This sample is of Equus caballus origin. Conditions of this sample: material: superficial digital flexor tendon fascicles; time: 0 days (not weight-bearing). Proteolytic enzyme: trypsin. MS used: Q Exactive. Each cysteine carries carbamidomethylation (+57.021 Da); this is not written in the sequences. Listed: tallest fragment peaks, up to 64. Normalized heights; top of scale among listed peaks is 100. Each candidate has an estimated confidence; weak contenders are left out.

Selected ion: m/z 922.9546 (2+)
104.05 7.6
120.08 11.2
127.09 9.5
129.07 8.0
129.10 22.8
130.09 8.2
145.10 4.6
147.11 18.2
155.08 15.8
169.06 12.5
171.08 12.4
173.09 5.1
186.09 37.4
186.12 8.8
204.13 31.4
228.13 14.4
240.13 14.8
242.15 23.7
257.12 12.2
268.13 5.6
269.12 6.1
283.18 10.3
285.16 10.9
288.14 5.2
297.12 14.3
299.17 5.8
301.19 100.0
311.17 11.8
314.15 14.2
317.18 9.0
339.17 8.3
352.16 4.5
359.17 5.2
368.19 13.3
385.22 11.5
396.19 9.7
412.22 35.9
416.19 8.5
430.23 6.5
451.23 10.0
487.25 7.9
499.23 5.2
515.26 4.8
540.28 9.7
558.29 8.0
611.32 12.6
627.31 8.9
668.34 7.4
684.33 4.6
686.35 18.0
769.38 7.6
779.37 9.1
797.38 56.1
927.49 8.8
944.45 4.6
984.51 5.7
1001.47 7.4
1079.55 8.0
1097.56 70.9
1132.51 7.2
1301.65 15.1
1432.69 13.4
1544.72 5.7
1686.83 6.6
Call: GQAGVMGFP(+15.99)GP(+15.99)KGAAGEPGK
Match confidence: 0.75
Measured neutral mass: 1843.895 Da
Annotated peaks: y3 (301.19) | y12 (1097.56) | b2 (186.09) | y4-H2O (412.22) | y2 (204.13) | internal P(+15.99)K (242.15) | y1-H2O (129.10) | y1 (147.11) | y8 (686.35) | internal PG (155.08) | y14 (1301.65) | internal AGV (228.13) | b4-NH3 (297.12) | b4 (314.15) | y15 (1432.69) | y7-H2O (611.32) | b2-NH3 (169.06) | internal P(+15.99)G (171.08) | b3 (257.12) | imm(F) (120.08) | y3-H2O (283.18) | b5-NH3 (396.19) | y6-H2O (540.28) | internal PG-CO (127.09) | y10 (927.49) | y2-H2O (186.12) | y1-NH3 (130.09) | y12-H2O (1079.55) | y6 (558.29) | internal AG (129.07) | y5 (487.25) | imm(M) (104.05) | y8-H2O (668.34) | y4 (430.23) | internal GP(+15.99)K (299.17) | y11 (984.51) | b17 (1544.72) | internal GVM (288.14) | internal AGVM (359.17)